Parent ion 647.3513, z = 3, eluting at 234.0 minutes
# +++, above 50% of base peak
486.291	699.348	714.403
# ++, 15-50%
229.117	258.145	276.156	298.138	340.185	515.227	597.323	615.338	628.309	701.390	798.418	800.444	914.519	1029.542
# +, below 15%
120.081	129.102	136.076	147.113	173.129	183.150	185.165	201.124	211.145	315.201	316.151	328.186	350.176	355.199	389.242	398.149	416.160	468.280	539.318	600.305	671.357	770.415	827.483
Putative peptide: no peptide assigned

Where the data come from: Digestion enzyme: trypsin. Source instrument: Q Exactive.